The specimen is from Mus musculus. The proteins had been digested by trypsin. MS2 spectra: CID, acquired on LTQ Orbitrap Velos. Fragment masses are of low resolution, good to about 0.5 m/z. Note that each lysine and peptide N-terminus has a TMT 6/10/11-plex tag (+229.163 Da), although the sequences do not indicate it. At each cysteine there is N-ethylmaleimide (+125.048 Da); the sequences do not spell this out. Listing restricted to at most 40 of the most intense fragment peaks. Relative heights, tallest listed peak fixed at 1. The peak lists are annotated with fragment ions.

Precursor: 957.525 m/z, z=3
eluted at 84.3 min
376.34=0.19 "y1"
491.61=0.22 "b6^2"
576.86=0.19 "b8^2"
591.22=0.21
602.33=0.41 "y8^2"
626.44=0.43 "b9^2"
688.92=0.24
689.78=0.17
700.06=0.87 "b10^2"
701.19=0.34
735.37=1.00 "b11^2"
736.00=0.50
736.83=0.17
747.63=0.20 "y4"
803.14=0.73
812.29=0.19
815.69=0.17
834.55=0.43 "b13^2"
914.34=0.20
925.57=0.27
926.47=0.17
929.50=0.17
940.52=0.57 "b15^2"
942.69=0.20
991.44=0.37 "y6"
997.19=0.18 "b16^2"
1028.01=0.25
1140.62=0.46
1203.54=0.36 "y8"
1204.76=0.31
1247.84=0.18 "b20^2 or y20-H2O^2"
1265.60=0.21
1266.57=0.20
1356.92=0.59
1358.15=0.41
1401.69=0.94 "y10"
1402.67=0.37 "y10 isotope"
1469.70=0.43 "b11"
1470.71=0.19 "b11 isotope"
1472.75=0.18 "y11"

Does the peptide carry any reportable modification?
None to report.

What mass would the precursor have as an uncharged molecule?
Subtract 1.00728 from the m/z and multiply the result by 3: 2869.553 Da.

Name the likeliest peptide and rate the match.
QRNPQELGVFAPTPDLMELEK
Confidence in the match: 99%

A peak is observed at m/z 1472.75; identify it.
m/z 1472.75 is due to y11, that is, the last 11 residues (APTPDLMELEK), charge 1+.

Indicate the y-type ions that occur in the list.
y1, y4, y6, y8, y10 and y11.

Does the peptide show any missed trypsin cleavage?
After R2; 1 in total.

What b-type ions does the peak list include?
b6, b8, b9, b10, b11, b13, b15 and b16.